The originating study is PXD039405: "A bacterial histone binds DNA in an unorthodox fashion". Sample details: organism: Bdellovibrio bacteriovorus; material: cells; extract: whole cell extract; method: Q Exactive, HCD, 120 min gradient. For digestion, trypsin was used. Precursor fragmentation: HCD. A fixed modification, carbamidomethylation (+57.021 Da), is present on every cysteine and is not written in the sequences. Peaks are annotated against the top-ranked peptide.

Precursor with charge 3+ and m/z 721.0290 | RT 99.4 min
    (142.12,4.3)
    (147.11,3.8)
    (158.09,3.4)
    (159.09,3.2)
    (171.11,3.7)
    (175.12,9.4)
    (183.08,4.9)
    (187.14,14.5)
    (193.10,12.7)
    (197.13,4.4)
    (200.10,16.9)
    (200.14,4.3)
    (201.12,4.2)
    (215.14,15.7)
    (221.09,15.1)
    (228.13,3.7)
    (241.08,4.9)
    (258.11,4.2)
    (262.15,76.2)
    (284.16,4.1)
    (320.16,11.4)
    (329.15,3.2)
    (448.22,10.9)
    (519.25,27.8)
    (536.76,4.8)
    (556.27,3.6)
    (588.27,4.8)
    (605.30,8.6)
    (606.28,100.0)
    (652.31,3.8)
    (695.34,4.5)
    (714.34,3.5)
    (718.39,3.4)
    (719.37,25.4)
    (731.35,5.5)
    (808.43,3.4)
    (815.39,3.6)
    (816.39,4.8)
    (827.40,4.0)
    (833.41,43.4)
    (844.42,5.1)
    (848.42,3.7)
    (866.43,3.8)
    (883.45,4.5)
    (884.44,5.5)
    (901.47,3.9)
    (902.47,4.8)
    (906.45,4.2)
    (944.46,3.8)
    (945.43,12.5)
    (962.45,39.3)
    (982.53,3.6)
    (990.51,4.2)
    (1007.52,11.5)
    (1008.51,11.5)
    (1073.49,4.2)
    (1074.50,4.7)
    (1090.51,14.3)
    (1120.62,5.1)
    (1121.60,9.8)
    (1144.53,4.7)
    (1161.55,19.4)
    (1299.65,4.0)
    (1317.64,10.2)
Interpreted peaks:
- y1 +R, 175.12
- y2 +S, 262.15
- y4 +AN(deam), 448.22
- y5 +A, 519.25
- y6 +S, 606.28
- y7 +L, 719.37
- y8 +N, 833.41
- y9 +E, 962.45
- y10 +Q, 1090.51
- y11 +A, 1161.55
- y13 +GV, 1317.64
- b2 +LT, 215.14
- b9, 901.47
- y1-NH3, 158.09
- y6-H2O, 588.27
- y8-H2O, 815.39
- y9-NH3, 945.43
- y10-NH3, 1073.49
- y10-H2O^2, 536.76
- y11-NH3, 1144.53
- b2-H2O, 197.13
- b3-H2O, 284.16
- b9-H2O, 883.45
- b9-NH3, 884.44
- a2, 187.14
- internal LG, 171.11
- internal AQ, 200.10
- internal NL-CO, 200.14
- internal TV, 201.12
- internal NL, 228.13
- internal QE, 258.11
- internal VDN, 329.15
- y10-NH3 iso1, 1074.50
Sequences that fit:
1. LTSTVDNLGVAQENLSAAN(deam)SR, 0.99
Modified residues: deamidation on N19; Formula: C88H149N27O36; Precursor error: -0.3 ppm; Intensity explained: 74%; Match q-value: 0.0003; Precursor neutral mass: 2160.065 Da; Order taken from the database: L1-T2, S3-L8, A18-N19